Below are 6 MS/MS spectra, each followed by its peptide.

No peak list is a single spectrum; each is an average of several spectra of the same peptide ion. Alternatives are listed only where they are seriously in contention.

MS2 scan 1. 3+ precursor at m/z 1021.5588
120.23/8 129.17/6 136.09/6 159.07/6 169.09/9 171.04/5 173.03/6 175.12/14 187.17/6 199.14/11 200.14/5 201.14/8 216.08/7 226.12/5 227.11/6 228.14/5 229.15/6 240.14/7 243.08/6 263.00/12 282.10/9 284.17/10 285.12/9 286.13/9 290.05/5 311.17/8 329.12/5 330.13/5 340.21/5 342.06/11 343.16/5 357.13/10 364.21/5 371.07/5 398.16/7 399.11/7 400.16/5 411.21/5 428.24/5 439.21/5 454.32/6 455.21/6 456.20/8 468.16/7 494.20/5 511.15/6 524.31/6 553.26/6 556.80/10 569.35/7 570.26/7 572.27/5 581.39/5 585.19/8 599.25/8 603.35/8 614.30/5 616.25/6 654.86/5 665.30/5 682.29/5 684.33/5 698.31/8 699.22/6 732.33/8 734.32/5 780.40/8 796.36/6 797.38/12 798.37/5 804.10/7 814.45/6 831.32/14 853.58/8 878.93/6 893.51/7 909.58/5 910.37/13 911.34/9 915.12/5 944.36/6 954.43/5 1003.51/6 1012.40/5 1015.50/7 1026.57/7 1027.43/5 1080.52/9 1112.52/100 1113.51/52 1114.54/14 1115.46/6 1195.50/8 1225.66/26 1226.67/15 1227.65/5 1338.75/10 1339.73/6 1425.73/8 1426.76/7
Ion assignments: y1 +R (175.12) | y2 +D (290.05) | y5 +LAE (603.35) | y6 +E (732.33) | y7 +V (831.32) | y10 +PAI (1112.52) | y10^2 (556.80) | y11 +L (1225.66) | y12 +L (1338.75) | y13 +S (1425.73) | b2 +LD (229.15) | b3 +Q (357.13) | b4 +V (456.20) | b5 +N (570.26) | b6 +Q (698.31) | b7 +V (797.38) | b8 +I (910.37) | b10 +GI (1080.52) | b11 +D (1195.50) | b4-NH3 (439.21) | b5-NH3 (553.26) | b7-NH3 (780.40) | a2 (201.14) | a3 (329.12) | a4 (428.24) | b7 isotope (798.37) | b8 isotope (911.34) | y10 isotope (1113.51) | y11 isotope (1226.67) | y12 isotope (1339.73) | y13 isotope (1426.76)
Assignment: LDQVNQVIGIDLLSQ[+0.9840]SLLPAIVELAEDR - 0.90; else LDQVNQ[+0.9840]VIGIDLLSQSLLPAIVELAEDR - 0.05
The fragments leave the site open.

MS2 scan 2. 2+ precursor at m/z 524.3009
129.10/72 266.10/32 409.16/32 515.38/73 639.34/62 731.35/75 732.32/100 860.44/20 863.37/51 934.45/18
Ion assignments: y5 (639.34) | y7 +SH (863.37) | y8 +A (934.45) | b4 (409.16) | y1-H2O (129.10) | y2-H2O (266.10) | precursor-H2O^2 (515.38)
Assignment: LASHLELHK - 0.90

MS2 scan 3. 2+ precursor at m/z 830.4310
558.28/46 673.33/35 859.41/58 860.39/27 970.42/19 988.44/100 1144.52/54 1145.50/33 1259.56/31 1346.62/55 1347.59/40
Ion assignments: y5 (558.28) | y6 +D (673.33) | y8 +SV (859.41) | y9 +E (988.44) | y11 +GV (1144.52) | y12 +D (1259.56) | y13 +S (1346.62) | y9-H2O (970.42) | y8 isotope (860.39) | y11 isotope (1145.50) | y13 isotope (1347.59)
Assignment: LTVSDGVESVDVNGLR - 0.90

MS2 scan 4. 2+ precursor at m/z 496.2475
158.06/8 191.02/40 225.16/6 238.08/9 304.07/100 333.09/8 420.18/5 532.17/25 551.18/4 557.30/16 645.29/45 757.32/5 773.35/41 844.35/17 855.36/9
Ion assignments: y2 +ER (304.07) | y4 +LD (532.17) | y5 +L (645.29) | y6 +Q (773.35) | y7 +A (844.35) | y1-NH3 (158.06) | a2 (191.02)
Assignment: M[+15.9949]AQLLDER - 0.99

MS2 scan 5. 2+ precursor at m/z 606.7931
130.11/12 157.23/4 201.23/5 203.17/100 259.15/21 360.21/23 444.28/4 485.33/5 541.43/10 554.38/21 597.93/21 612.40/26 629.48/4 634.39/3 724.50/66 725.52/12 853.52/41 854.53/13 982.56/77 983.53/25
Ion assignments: y6 (554.38) | y8 +IG (724.50) | y9 +E (853.52) | y10 +E (982.56) | y11^2 +V (541.43) | b3 +MVE (360.21) | y1-H2O (157.23) | a2 (203.17) | precursor-H2O^2 (597.93) | y8 isotope (725.52) | y9 isotope (854.53) | y10 isotope (983.53)
Assignment: MVEEIGAGHGGR - 0.90

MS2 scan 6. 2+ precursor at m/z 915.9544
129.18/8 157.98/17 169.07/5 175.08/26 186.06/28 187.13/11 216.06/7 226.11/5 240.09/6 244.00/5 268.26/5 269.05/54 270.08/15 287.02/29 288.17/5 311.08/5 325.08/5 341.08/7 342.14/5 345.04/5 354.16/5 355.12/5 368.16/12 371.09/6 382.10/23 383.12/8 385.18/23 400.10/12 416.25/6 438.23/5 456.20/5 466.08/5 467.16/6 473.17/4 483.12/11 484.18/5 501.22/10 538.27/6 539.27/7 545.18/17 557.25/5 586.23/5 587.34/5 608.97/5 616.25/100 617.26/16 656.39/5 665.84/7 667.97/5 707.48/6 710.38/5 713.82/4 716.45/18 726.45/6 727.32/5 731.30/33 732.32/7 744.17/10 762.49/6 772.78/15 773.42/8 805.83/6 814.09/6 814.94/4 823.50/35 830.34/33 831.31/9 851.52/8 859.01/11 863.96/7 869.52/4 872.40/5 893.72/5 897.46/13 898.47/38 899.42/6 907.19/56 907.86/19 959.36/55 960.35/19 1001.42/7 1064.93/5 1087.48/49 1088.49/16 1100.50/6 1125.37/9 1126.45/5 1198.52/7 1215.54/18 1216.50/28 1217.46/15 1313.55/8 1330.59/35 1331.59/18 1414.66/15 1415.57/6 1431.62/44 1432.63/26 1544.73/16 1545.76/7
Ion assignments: y1 +R (175.08) | y2 +I (288.17) | y3 +P (385.18) | y4 +C[+57.0215] (545.18) | y5 +A (616.25) | y6 +D (731.30) | y7 +V (830.34) | y8 +E (959.36) | y9 +K (1087.48) | y10 +E (1216.50) | y11 +N (1330.59) | y11^2 (665.84) | y12 +T (1431.62) | y12^2 (716.45) | y13 +L (1544.73) | y14^2 +T (823.50) | y15^2 +A (859.01) | b2 +NA (186.06) | b3 +T (287.02) | b4 +L (400.10) | b5 +T (501.22) | b7 +NE (744.17) | b8 +K (872.40) | b9 +E (1001.42) | b10 +V (1100.50) | b11 +D (1215.54) | y3-NH3 (368.16) | y11-NH3 (1313.55) | y12-NH3 (1414.66) | b2-NH3 (169.07) | b3-H2O (269.05) | b4-H2O (382.10) | b5-H2O (483.12) | a5 (473.17) | a6 (587.34) | a2 or y1-NH3 (157.98) | y13^2 or b14^2 (772.78) | precursor-H2O^2 (907.19) | precursor-NH3^2 (907.86) | y5 isotope (617.26) | y6 isotope (732.32) | y7 isotope (831.31) | y8 isotope (960.35) | y9 isotope (1088.49) | y10 isotope (1217.46) | y11 isotope (1331.59) | y12-NH3 isotope (1415.57) | y12 isotope (1432.63) | y13 isotope (1545.76)
Assignment: NATLTNEKEVDAC[+57.0215]PIR - 0.99

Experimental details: The sample analysed here came from Zea mays. Fragmentation method: HCD. Fragments were measured at unit resolution, so match them within 0.5 m/z.